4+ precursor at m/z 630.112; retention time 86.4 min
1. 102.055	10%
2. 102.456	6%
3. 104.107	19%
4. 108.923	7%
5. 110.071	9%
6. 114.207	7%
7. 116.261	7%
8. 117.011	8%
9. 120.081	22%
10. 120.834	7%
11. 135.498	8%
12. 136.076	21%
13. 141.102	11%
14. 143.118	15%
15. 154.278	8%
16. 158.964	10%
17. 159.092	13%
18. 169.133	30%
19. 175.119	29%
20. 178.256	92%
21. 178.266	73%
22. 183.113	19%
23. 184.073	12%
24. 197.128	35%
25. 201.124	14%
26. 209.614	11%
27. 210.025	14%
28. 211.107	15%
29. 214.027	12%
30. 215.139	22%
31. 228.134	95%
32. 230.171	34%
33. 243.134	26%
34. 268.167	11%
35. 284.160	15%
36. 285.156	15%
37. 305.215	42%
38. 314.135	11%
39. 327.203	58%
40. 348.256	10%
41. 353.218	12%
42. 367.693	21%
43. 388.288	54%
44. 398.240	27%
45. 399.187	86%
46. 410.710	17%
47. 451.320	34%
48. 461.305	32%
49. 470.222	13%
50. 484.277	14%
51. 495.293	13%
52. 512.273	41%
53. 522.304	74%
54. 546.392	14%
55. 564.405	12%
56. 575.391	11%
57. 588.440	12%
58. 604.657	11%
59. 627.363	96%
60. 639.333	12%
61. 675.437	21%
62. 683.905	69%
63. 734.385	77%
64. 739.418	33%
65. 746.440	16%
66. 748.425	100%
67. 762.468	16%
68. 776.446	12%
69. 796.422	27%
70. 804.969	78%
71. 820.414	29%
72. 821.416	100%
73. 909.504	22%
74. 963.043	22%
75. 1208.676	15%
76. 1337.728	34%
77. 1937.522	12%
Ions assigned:
175.119	y1
522.304	y4
734.385	y6
367.693	y6^2
821.416	y7
627.363	y8^2
683.905	y9^2
748.425	y10^2
804.969	y11^2
228.134	b2
327.203	b3
398.240	b4
495.293	b5
796.422	b8
909.504	b9
739.418	y10-H2O^2
211.107	b2-NH3
169.133	int PV-CO
197.128	int PV
215.139	int IE-CO
243.134	int IE
268.167	int VAP
284.160	int PVS
285.156	int NVA
314.135	int PDT
399.187	int PVSD
512.273	int PVSDI
546.392	int IK(tmtpro)
675.437	int EIK(tmtpro)
762.468	int EIK(tmtpro)S
102.055	Imm-E
120.081	Imm-F
305.215	intact tag
Suggested sequence: LNVAPVSDIIEIK(tmtpro)SPDTFVR
Confidence: confident
Modifications: a TMTpro tag on K13 | Share of listed intensity explained: 62% | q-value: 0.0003 | Organism: Mus musculus | Precursor neutral mass: 2516.419 Da

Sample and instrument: organism=Mus musculus. Experimental condition: material: heart. The digesting enzyme was trypsin. How were the spectra acquired? On Orbitrap Fusion Lumos, using HCD.